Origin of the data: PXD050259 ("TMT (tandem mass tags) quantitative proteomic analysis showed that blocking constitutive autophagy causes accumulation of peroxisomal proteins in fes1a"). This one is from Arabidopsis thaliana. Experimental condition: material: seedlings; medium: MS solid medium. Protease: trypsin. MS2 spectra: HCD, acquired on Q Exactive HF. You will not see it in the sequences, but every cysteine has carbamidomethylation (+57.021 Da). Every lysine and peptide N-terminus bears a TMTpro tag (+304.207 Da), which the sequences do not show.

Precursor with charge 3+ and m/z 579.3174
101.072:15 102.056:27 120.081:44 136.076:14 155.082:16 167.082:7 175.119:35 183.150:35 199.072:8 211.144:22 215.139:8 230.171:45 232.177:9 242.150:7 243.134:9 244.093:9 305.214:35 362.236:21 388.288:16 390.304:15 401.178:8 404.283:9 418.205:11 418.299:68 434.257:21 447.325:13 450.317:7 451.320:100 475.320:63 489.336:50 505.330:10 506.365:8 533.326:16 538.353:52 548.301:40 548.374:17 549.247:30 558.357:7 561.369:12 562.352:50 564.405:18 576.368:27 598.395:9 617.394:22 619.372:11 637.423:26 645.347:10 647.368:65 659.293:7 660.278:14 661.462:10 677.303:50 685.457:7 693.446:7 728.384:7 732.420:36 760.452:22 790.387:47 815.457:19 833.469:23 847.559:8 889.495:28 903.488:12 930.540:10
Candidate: IAQDTLIQMNER
Assignment confidence: very high, 99%
Modified residues: only the fixed ones; Formula: C67[13C]7H127N19[15N]2O24S; Calculated mass: 1734.9259 Da; Backbone bonds with an ion: 10 of 11; Neutral mass: 1734.930 Da; Residues whose order the peaks leave open: N10-E11
Ions assigned: b1 at 418.30, y5 at 677.30, b2 at 489.34, y6 at 790.39, b4 at 732.42, y1 at 175.12, whole tag at 305.21, y4 at 549.25, E immonium at 102.06, b5 at 833.47, b3 at 617.39, b5-H2O at 815.46, a1 at 390.30, Q immonium at 101.07, y5-NH3 at 660.28, y3 at 418.21, y3-NH3 at 401.18, y5-H2O at 659.29